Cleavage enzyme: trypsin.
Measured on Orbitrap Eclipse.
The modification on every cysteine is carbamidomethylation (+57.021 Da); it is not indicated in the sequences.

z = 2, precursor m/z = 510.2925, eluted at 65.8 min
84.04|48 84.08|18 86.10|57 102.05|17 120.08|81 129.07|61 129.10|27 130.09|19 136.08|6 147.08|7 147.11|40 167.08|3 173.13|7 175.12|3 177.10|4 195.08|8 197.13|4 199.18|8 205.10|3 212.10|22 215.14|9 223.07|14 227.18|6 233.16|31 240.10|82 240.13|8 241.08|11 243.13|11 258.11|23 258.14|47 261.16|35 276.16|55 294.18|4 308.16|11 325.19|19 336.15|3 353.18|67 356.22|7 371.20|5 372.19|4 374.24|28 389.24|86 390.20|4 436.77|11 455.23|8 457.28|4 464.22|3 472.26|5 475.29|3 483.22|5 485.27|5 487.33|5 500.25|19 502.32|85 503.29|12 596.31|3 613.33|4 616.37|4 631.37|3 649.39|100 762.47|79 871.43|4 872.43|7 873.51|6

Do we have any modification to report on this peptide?
No, there is none to report.

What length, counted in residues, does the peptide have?
Residue count: 8.

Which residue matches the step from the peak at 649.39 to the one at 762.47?
Peak-to-peak difference 113.08; matches leucine or isoleucine (L/I), residue mass 113.08.

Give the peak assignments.
y1 = 147.11, y2 = 276.16, y3 = 389.24, y4 = 502.32, y5 = 649.39, y6 = 762.47, b2 = 258.11, b3 = 371.20, y1-H2O = 129.10, y1-NH3 = 130.09, y2-H2O = 258.14, y5-H2O = 631.37, y7-NH3 = 873.51, y7-H2O++ = 436.77, b2-H2O = 240.10, b2-NH3 = 241.08, b3-H2O = 353.18, b4-H2O = 500.25, b5-H2O = 613.33, a1 = 102.05, internal II-CO = 199.18, internal IE-CO = 215.14, internal II = 227.18, internal LF-CO = 233.16, internal IE = 243.13, internal LF = 261.16, internal IIE = 356.22, internal LFI = 374.24, internal LFII = 487.33, internal FIIE = 503.29, imm E-H2O = 84.04, imm K-NH3 = 84.08, imm L/I = 86.10, imm F = 120.08

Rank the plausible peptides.
EQLFIIEK 99%

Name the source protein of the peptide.
Plastid-lipid-associated protein 11 (KIW84_034906, A0A9D4Y424, Pisum sativum), residues 107 to 114.

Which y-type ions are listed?
y1, y2, y3, y4, y5 and y6.